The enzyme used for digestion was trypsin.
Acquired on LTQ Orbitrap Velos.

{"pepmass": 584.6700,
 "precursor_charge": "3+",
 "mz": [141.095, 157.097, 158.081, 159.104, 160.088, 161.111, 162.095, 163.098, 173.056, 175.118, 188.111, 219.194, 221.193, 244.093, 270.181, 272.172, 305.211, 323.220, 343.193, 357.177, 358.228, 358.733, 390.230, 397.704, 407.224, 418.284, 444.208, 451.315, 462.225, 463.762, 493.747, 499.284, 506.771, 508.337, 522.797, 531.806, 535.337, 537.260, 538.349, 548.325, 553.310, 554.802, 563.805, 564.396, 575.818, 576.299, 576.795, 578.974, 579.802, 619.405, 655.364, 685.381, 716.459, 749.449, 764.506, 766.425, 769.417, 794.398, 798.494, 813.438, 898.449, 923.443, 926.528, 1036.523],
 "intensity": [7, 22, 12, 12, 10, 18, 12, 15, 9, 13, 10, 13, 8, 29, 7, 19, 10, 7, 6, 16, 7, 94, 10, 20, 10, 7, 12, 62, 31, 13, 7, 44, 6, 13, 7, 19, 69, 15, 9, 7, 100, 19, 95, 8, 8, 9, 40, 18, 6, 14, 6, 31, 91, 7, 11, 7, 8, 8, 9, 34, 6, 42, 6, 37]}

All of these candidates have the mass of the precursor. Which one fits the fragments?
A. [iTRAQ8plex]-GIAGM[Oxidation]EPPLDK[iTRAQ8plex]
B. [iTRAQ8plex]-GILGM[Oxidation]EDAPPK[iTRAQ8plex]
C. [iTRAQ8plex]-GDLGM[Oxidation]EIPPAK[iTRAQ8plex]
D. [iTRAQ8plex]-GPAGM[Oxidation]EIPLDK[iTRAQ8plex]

(C)
Number of matched b and y ions: 1 for A, 5 for B, 8 for C and 1 for D.

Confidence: probable, 90%
Fragment annotation: 451.315 [y(1)] | 619.405 [y(3)] | 716.459 [y(4)] | 358.733 [y(4)^2] | 553.310 [y(7)^2] | 794.398 [b(5)] | 923.443 [b(6)] | 1036.523 [b(7)] | 305.211 [intact tag]